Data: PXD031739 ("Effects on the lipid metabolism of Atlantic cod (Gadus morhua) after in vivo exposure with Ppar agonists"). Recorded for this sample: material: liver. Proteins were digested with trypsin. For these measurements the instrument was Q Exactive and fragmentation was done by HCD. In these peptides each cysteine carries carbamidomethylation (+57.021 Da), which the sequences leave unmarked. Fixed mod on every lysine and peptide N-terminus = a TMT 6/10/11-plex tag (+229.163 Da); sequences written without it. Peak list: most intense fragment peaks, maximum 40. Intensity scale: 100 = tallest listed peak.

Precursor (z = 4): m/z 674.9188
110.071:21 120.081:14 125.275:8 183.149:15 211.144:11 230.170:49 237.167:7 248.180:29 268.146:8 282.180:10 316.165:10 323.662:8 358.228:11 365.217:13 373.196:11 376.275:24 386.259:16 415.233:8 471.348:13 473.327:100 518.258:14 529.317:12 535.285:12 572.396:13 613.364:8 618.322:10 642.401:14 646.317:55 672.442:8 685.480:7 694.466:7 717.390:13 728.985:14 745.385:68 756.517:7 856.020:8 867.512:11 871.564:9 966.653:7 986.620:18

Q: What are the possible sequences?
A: QCQVPLATIIKPFAVVPK
Posterior probability: 99%

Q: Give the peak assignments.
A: 120.08: F immonium, 183.15: int. PL-CO, 211.14: int. PL, 230.17: intact tag, 237.17: y2 2+, 282.18: int. PLA, 316.17: int. PFA, 358.23: b1, 376.28: y1, 415.23: int. PFAV, 471.35: int. IK, 473.33: y2, 518.26: b2, 572.40: y3, 618.32: a3, 646.32: b3, 672.44: y8 2+, 685.48: int. TIIK, 717.39: a4, 728.99: y9 2+, 745.39: b4, 856.02: b11 2+, 871.56: y12 2+, 986.62: y7

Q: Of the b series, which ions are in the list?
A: b1, b2, b3, b4 and b11.